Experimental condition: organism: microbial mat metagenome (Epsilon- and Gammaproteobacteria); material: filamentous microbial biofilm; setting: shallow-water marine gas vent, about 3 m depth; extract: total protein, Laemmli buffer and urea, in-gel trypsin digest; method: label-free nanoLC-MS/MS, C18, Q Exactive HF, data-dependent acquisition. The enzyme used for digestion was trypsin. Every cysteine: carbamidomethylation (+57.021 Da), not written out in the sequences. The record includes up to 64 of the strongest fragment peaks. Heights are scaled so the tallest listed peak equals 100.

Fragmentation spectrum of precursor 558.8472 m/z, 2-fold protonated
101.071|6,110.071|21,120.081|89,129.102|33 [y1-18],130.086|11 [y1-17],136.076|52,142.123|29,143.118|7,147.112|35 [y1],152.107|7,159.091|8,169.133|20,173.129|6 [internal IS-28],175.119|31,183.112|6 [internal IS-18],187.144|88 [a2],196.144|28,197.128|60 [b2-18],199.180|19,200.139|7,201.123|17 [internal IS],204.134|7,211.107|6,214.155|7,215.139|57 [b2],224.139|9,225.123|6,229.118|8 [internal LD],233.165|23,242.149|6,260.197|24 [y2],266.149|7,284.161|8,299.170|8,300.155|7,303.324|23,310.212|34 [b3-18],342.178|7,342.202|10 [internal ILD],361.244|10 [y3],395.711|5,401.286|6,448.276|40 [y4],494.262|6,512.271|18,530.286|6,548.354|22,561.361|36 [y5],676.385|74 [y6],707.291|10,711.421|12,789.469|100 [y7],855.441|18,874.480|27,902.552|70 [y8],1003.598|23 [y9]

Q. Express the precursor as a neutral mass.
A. With 1.00728 as the proton mass, (m/z − 1.00728) × 2 = 1115.680 Da.

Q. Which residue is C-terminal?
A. Lysine, symbol K.

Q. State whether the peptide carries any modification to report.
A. The answer is no.

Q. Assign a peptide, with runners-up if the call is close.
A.
1. LTILDISTLK - almost certain

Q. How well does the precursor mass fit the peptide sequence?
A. Using the theoretical m/z of 558.8474, one obtains an error of -0.3 ppm.